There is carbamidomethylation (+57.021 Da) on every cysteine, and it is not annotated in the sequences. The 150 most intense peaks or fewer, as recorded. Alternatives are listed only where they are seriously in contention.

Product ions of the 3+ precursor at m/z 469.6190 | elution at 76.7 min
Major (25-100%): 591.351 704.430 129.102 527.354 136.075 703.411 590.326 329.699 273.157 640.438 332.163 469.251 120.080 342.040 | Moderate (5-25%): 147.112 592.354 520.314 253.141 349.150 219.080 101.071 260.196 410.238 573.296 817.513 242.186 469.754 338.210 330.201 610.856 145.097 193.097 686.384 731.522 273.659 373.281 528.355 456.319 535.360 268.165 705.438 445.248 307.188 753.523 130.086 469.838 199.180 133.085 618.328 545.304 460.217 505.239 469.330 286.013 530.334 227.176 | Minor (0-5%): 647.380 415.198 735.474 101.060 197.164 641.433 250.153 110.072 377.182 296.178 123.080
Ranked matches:
* IKGYQLLAM(+15.99)LLK (secure, 99%)
Modified residues: oxidation on M9; Formula: C66H115N15O16S; Calculated mass: 1405.8367 Da; Error: -1.1 ppm; Explained intensity: 66%; Bond coverage: 9 of 11; Source protein: WD repeat and FYVE domain-containing protein 3 (Wdfy3, Q6VNB8); Position in protein: 1451-1462; Protein's organism: Mus musculus; Measured neutral mass: 1405.835 Da; Residues whose order the peaks leave open: G3-Q5
Fragment matches: imm. Q (101.07), y1-H2O (129.10), y1-NH3 (130.09), imm. Y (136.08), y1 (147.11), internal LL-CO (199.18), internal AM(+15.99) (219.08), internal LL (227.18), b2 (242.19), y2 (260.20), y5 2+ (296.18), internal LAM(+15.99) (332.16), internal GYQ (349.15), y3 (373.28), b4-NH3 (445.25), y4-CH4SO (456.32), y4 (520.31), y5-CH4SO (527.35), y5-CH4SO iso1 (528.36), b5-NH3 (573.30), b5 (590.33), y5 (591.35), y5 iso1 (592.35), y6-CH4SO (640.44), y11 2+ (647.38), b6-NH3 (686.38), b6 (703.41), y6 (704.43), y6 iso1 (705.44), y7-CH4SO (753.52), y7 (817.51)

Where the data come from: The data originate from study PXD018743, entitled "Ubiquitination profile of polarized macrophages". Source organism: Mus musculus. The sample: material: macrophages; treatment: vehicle (PBS); extract: K-ε-GG ubiquitin remnant peptide enrichment. The enzyme used for digestion was trypsin. Recorded with HCD fragmentation (instrument: Q Exactive).